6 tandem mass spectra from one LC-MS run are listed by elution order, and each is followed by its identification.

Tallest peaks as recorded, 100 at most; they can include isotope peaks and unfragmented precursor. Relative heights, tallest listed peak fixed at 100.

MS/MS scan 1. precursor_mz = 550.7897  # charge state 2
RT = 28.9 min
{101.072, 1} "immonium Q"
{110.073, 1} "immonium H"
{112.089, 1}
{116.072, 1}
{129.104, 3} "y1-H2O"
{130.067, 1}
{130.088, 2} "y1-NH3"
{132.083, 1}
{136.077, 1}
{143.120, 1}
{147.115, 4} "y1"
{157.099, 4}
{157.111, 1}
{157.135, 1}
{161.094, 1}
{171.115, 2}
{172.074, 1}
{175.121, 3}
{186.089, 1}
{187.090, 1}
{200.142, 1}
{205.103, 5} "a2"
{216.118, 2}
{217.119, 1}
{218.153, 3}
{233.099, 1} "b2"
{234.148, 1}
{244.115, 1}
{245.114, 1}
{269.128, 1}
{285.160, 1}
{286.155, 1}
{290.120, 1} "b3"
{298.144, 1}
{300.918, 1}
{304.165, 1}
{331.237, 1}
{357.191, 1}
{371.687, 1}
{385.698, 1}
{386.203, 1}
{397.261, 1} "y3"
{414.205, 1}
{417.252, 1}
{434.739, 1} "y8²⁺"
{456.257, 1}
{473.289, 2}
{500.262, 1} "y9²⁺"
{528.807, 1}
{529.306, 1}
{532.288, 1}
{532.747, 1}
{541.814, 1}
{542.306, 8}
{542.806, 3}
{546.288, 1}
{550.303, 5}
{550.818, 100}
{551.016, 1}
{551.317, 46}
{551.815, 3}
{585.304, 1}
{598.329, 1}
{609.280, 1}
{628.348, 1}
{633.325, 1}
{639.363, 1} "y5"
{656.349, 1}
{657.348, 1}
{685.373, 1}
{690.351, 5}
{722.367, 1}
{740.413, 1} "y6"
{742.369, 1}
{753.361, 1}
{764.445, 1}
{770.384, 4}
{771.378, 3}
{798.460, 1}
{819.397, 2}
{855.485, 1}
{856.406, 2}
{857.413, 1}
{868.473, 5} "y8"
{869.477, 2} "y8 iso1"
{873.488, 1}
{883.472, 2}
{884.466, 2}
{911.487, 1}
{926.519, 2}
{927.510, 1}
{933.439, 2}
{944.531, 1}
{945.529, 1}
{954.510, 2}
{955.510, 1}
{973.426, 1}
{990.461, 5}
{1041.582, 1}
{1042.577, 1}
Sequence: TMGATNQHLK 0.99
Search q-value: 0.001

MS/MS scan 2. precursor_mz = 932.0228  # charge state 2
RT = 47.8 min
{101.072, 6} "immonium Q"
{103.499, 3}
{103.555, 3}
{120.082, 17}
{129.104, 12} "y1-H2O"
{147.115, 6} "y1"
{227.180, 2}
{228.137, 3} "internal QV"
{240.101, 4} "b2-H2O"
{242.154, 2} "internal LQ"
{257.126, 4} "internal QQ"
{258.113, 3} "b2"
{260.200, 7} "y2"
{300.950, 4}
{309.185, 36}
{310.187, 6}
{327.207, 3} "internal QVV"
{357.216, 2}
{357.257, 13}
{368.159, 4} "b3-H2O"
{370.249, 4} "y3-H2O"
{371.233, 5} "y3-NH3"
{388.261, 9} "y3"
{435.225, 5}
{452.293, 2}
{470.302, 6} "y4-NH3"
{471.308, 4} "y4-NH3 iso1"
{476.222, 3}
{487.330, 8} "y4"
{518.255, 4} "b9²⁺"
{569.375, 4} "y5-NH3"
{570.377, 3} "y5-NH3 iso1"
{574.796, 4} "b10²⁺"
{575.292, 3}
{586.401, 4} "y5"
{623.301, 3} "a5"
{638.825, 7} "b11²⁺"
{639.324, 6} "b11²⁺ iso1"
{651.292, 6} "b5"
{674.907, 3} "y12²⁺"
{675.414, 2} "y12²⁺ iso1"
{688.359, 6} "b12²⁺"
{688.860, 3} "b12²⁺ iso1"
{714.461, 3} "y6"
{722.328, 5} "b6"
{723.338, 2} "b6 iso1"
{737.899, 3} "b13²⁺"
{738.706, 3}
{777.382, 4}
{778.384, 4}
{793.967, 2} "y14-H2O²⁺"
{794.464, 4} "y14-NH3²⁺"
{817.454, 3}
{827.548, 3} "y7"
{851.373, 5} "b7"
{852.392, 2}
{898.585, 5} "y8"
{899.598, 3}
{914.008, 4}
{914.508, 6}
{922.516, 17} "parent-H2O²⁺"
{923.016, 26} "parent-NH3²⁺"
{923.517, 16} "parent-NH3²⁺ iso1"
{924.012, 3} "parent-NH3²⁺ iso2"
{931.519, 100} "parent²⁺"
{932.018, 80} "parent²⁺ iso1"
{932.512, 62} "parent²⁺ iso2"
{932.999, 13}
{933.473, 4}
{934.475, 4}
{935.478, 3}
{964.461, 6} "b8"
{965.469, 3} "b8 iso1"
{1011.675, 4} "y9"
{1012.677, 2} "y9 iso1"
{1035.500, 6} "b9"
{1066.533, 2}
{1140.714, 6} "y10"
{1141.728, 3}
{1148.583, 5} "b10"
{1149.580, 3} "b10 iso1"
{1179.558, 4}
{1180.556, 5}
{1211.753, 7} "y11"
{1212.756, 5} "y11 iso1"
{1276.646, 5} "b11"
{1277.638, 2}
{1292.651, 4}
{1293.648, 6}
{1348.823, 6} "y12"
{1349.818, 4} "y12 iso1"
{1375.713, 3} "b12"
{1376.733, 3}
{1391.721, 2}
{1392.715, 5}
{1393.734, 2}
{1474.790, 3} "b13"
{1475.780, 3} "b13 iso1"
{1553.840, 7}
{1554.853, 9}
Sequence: EQQQHAEIALQVVQIK via the M+1 peak 0.99
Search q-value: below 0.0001

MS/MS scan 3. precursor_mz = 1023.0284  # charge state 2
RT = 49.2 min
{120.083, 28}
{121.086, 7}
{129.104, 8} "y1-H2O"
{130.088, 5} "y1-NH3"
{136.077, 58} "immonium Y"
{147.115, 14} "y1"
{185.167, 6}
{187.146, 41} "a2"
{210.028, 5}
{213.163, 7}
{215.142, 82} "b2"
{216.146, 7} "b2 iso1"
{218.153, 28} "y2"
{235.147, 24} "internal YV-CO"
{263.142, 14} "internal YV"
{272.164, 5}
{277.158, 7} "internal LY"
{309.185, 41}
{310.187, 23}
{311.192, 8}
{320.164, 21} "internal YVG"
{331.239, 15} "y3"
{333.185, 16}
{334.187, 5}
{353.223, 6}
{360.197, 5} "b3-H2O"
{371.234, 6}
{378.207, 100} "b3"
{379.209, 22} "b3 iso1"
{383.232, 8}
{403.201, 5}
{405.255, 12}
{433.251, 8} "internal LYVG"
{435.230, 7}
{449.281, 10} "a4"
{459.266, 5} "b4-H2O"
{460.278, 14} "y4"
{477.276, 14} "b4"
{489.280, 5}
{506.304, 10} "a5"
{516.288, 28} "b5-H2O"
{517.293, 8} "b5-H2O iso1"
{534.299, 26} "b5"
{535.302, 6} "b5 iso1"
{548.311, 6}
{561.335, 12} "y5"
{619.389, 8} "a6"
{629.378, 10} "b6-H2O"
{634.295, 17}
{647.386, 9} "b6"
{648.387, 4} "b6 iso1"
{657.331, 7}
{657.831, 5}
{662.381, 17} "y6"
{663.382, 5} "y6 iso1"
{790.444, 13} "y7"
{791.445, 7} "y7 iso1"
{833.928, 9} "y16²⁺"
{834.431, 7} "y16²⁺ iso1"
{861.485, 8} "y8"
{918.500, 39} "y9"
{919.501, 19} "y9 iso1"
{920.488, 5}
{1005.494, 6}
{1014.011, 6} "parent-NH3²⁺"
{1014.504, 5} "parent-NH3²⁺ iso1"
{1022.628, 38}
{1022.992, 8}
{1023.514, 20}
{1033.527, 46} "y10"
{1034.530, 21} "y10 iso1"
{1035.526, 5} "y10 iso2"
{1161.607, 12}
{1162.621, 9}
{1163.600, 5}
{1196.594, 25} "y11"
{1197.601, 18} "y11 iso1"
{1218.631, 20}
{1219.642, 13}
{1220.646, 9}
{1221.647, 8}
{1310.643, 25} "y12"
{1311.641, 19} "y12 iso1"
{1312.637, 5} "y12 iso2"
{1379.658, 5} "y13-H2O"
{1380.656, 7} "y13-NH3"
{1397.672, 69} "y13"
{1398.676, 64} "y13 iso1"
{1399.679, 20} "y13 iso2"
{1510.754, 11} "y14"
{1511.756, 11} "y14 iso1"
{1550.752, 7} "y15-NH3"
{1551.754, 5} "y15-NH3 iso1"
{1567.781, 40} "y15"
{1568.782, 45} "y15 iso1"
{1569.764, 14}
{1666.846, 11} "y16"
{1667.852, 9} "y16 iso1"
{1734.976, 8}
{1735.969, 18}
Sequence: TLYVGISNYDGAQTTEIAK via the M+1 peak 0.99
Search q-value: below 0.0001

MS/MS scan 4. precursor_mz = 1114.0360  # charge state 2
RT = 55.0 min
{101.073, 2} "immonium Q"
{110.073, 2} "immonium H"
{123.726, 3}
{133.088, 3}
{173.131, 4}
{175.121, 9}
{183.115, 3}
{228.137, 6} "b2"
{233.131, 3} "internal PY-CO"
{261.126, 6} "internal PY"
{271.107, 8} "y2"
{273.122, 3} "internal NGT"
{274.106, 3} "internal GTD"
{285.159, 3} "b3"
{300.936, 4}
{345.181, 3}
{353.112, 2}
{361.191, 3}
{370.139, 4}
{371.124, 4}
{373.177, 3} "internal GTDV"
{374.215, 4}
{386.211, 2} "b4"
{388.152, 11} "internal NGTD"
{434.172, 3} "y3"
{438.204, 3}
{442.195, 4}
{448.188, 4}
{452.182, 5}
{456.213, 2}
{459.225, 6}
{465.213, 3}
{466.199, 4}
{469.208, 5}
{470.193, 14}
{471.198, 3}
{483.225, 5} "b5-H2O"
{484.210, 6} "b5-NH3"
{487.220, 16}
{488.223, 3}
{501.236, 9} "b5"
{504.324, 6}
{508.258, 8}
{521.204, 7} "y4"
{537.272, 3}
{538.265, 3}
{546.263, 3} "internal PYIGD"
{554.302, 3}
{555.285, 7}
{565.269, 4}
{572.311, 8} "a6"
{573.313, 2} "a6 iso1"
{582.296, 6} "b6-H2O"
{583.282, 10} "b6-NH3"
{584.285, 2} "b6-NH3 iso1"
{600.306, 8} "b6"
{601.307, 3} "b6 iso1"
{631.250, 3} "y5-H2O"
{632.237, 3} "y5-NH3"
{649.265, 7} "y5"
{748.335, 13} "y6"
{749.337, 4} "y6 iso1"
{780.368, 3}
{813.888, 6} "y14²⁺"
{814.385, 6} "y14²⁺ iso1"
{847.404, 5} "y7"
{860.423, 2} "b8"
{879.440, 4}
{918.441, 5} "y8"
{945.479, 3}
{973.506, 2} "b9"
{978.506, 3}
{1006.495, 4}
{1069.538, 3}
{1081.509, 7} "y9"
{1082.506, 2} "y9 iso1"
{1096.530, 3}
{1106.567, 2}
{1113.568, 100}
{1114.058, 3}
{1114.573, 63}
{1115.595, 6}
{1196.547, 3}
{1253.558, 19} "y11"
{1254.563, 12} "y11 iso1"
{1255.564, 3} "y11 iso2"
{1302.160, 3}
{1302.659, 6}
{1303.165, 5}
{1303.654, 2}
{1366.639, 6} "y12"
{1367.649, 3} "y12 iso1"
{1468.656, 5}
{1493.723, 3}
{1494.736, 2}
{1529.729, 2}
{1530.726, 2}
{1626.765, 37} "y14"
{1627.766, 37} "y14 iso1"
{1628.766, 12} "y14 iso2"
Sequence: INGTDVPYIGDYAVVQSYHD via the M+1 peak 0.99
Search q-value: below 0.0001

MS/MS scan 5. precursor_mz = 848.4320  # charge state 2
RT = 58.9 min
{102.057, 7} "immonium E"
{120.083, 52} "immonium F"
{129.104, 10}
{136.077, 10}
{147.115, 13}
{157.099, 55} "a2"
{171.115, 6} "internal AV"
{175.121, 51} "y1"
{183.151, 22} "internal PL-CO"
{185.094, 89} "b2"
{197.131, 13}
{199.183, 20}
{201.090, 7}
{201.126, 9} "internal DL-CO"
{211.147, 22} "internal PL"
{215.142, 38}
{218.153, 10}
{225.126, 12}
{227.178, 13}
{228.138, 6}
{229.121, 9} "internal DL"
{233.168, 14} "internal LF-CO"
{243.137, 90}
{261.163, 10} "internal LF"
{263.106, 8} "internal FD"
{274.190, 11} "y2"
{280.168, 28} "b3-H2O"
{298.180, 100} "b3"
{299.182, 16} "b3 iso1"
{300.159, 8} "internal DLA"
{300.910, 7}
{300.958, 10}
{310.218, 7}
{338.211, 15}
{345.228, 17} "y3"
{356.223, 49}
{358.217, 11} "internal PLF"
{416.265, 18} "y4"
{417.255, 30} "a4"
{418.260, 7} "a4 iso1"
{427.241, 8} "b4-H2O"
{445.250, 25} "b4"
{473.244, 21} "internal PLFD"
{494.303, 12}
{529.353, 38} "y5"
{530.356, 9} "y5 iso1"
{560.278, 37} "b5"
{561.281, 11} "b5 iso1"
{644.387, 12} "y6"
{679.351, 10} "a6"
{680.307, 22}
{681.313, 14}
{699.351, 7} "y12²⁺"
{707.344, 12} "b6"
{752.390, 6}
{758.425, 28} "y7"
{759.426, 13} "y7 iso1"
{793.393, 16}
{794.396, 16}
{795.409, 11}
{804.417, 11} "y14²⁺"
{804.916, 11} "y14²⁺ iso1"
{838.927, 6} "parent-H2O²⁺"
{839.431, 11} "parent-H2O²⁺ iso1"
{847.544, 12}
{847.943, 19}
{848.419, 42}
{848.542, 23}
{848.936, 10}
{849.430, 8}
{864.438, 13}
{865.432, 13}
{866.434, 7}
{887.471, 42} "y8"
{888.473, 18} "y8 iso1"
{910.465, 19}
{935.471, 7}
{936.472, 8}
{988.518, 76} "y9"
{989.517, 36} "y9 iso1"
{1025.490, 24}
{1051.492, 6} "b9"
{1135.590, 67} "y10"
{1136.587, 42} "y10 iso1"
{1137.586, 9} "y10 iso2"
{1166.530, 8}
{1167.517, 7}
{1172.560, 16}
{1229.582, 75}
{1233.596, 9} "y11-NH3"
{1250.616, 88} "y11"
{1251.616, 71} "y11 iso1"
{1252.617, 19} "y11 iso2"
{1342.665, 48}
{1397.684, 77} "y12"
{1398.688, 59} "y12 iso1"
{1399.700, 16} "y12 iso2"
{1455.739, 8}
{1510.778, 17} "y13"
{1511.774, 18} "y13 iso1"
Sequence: SPLFDFTENDLAAVR via the M+1 peak 0.99
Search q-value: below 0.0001

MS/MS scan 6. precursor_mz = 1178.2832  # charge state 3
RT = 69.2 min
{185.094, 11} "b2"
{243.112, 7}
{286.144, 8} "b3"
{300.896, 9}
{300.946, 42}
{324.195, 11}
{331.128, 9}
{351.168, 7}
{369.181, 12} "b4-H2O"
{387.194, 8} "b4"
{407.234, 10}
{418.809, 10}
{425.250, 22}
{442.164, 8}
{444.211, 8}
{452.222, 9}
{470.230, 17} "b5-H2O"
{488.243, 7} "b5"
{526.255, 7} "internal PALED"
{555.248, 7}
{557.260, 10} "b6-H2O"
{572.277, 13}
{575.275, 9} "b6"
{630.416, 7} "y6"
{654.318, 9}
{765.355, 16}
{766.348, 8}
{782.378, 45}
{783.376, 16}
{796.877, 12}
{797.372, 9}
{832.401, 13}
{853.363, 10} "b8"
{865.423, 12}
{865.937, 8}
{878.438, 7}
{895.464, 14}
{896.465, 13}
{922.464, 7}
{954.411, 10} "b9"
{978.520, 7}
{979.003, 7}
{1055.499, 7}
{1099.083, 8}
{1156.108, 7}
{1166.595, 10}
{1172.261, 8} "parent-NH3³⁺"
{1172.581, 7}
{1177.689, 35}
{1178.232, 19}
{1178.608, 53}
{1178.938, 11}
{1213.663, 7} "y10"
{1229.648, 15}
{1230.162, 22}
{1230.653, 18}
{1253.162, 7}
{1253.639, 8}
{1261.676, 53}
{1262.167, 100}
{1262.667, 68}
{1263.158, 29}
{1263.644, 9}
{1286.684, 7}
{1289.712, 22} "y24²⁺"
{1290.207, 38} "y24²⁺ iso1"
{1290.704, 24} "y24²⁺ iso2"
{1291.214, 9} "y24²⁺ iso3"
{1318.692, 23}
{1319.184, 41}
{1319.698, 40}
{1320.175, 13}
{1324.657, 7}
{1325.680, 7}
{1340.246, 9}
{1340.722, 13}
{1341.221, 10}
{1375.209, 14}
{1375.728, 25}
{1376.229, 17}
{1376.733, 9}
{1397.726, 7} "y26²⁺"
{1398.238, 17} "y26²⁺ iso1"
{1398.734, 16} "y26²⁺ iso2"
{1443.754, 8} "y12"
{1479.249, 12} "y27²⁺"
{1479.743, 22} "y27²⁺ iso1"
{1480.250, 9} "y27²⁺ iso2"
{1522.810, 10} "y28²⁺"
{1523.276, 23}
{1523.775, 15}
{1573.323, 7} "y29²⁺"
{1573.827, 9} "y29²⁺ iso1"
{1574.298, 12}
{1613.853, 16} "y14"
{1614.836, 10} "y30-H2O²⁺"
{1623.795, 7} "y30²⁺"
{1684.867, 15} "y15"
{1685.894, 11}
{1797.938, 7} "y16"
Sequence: SPTTTSYDTPALEDLAAIAGLDDYEKYGLSLLK via the M+1 peak 0.99
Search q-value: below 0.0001

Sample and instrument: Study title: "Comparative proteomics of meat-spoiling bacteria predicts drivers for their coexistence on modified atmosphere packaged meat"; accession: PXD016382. Conditions of this sample: material: bacterial cells; medium: meat simulation medium; time: exponential growth phase. The peptides result from digestion with trypsin. Mass spectrometer: Q Exactive HF-X. Fragmentation method: HCD.